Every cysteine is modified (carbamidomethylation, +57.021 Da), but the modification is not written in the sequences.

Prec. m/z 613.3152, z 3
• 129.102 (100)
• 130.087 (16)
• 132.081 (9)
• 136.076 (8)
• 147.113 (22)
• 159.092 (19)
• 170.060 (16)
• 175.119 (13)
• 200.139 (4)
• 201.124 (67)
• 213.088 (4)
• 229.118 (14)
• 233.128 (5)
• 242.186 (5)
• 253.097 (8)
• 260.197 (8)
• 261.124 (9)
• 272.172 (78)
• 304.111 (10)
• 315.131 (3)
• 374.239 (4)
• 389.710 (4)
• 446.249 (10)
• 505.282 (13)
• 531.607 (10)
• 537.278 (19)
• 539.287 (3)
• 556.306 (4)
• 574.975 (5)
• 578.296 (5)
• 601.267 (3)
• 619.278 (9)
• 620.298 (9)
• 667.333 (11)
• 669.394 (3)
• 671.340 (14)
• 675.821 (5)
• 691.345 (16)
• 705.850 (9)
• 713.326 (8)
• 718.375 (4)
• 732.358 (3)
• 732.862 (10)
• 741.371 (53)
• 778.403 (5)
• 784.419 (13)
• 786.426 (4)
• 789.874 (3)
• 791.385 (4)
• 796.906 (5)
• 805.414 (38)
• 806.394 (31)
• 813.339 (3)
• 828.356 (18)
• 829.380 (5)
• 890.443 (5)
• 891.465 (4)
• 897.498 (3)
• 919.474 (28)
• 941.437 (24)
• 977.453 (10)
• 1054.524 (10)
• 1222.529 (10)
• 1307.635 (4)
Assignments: [(129.10, "y1-18"), (130.09, "y1-17"), (147.11, "y1"), (200.14, "internal-KA"), (201.12, "a2"), (229.12, "b2"), (242.19, "y2-18"), (260.20, "y2"), (315.13, "internal-AEN"), (374.24, "y3"), (505.28, "y4"), (537.28, "y14^3"), (539.29, "b5-18"), (574.98, "y15^3"), (620.30, "y5"), (667.33, "b12^2"), (671.34, "b6"), (691.35, "y6"), (705.85, "y12^2"), (732.36, "y13-18^2"), (732.86, "b13^2"), (741.37, "y13^2"), (784.42, "b7"), (789.87, "b14^2"), (796.91, "y14-17^2"), (805.41, "y14^2"), (828.36, "y7"), (897.50, "b8"), (919.47, "prec^2"), (941.44, "y8"), (1054.52, "y9")]
Interpretation: DLKAENLLLDADMNIK, carrying a sodium ion in place of a proton (+21.982 Da) at an undetermined site
Match probability: 0.90
Measured neutral mass: 1836.924 Da

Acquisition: Sample source (organism): Homo sapiens. The study tests whether the acetyltransferase CBP acetylates the tau kinase MARK2 and how this changes MARK2 phosphorylation. Catalytically inactive MARK2 (K82R) was expressed in 293A cells alone or together with wild-type CBP, immunopurified, gel-excised and mapped for acetylation and phosphorylation sites by LC-MS/MS. Sample conditions: strain: 293A; material: immunopurified MARK2 gel band from transfected cells; genotype: MARK2-K82R (kinase inactive) overexpression. The digestion used trypsin. Acquisition details: instrument Q Exactive HF, fragmentation HCD.